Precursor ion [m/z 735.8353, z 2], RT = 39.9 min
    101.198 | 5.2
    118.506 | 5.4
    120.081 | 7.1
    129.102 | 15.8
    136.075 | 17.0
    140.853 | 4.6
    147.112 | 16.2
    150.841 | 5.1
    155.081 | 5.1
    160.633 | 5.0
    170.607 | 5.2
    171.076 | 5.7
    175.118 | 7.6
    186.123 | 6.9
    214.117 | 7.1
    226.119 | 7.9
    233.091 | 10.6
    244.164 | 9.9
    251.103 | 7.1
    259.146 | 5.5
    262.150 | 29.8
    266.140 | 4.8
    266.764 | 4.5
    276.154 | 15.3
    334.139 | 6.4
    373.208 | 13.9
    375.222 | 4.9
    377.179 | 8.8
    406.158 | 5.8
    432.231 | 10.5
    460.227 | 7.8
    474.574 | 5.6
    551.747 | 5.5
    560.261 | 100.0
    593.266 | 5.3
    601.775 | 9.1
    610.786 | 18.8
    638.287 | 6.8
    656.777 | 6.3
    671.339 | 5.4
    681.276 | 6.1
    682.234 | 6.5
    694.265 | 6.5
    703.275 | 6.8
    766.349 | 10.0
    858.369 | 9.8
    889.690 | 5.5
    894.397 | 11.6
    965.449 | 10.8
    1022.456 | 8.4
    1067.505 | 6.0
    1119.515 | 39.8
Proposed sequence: YSTPGAQQNFDSR (99%)
Molecular formula: C62H91N19O23
Monoisotopic mass: 1469.6535 Da
Share of listed intensity explained: 58%
Backbone bonds with an ion: 10 of 12
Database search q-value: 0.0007
Species: Marchantia polymorpha
Observed mass: 1469.656 Da
What each peak is:
y1+ 175.118
y2+ 262.150
y3+ 377.179
y5+ 638.287
y6+ 766.349
y7+ 894.397
y8+ 965.449
y9+ 1022.456
y10+ 1119.515
y10++ 560.261
y11++ 610.786
b2+ 251.103
y10-NH3++ 551.747
y11-H2O++ 601.775
b2-H2O+ 233.091
b3-H2O+ 334.139
PG internal 155.081
PGA internal 226.119
immonium F 120.081
immonium Y 136.075

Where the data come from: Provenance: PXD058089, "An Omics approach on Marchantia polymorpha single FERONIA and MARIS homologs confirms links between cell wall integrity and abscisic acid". The specimen is from Marchantia polymorpha. Experimental condition: run type: fraction series; material: thallus with rhizoids; pooled conditions: Tak-1, Tak-2, Mpfer-1, Mpmri-1; extract: strong cation exchange fractionation; fraction: SCX fraction 5. Protein digestion was performed with trypsin. The fragmentation method was HCD, and the measurements were made on Q Exactive Plus.